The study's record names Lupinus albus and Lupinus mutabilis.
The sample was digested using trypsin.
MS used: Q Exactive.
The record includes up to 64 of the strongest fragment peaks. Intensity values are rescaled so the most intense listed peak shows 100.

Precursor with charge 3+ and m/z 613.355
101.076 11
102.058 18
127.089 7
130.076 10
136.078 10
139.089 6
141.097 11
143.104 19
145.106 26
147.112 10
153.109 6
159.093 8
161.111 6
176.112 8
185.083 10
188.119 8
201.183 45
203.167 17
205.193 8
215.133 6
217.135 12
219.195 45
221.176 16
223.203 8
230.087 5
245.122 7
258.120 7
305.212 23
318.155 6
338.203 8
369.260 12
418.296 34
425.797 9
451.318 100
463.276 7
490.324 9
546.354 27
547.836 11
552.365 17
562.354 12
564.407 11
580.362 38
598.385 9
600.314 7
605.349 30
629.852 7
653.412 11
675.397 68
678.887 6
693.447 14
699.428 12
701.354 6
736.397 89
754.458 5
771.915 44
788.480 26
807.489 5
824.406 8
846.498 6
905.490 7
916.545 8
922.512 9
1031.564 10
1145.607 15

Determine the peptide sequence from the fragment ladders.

Given a precursor m/z of 613.355 and a charge of 3+, the neutral mass equals 1837.043 Da.

y ladder, starting at 19.018 for water plus a proton, read from the C-terminus:
y1 451.318: +432.300 = K(+304.21)
y2 580.362: +129.044 = E
y3 693.447: +113.085 = L/I
y4 807.489: +114.042 = N
y5 922.512: +115.023 = D
Last y -> MH+ (whole peptide): 915.54 = an unassigned stretch

Starting from a proton (1.007), the b series reads from the N-terminus:
b1 418.296: +417.289 = L/I with the terminal +304.21
b2 546.354: +128.058 = Q
b3 675.397: +129.043 = E
b4 788.480: +113.083 = L/I
b5 916.545: +128.065 = Q
b6 1031.564: +115.019 = D
b7 1145.607: +114.043 = N
Final b -> MH+ less water: 674.43 = an unassigned stretch

Matched to [iTRAQ8plex]-LQEIQDNLEK[iTRAQ8plex], 1837.041 Da calc. The steps do not tell L from I, so the letters chosen there are not shown by the ladders.

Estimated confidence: 99%
What each peak is: {"305.21": "cleaved tag", "418.30": "b1", "451.32": "y1", "546.35": "b2", "562.35": "y2-H2O", "580.36": "y2", "675.40": "b3", "693.45": "y3", "788.48": "b4", "807.49": "y4", "905.49": "y5-NH3", "916.55": "b5", "922.51": "y5", "1031.56": "b6", "1145.61": "b7"}